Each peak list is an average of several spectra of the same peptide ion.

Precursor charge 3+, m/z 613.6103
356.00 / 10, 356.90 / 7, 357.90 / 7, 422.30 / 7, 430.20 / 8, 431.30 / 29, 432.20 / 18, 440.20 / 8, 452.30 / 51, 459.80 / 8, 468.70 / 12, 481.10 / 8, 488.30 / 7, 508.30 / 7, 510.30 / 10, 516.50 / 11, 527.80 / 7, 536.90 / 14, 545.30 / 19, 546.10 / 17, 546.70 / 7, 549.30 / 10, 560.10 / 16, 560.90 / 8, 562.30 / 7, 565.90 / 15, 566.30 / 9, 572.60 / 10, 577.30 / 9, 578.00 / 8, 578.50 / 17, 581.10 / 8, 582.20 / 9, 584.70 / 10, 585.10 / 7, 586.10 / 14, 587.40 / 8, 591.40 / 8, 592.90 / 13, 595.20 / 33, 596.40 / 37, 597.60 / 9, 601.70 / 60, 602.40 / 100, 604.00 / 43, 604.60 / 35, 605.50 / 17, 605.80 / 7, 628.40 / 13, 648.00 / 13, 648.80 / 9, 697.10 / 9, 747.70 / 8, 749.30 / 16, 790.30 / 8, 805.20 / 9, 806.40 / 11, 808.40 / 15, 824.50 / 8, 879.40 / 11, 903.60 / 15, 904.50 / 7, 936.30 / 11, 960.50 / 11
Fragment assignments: 488.30 is y4, 545.30 is y5, 602.40 is y6, 749.30 is y7, 806.40 is y8, 452.30 is y9^2, 960.50 is y10, 516.50 is y11^2, 628.40 is y13^2, 697.10 is y14^2, 808.40 is b8, 879.40 is b9, 440.20 is b9^2, 468.70 is b10^2, 648.00 is b14^2, 430.20 is b5-17, 566.30 is b6-18, 536.90 is b12-18^2 or y16^3
Assignment: SGSNTHSHAGPGFGGPSER, probability 99%
Modified residues: none | Calculated mass: 1837.8092 Da | Explained intensity: 35% | Protein match: Eukaryotic translation initiation factor 4 gamma (tif471, Q10475) | Residues: 880-898 | Stretches of unproven order: S1-T5, S7-H8, P16-R19

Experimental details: The sample analysed here came from Schizosaccharomyces pombe. Fragment ions were generated by CID. Low-resolution MS/MS; allow 0.5 m/z on fragment masses.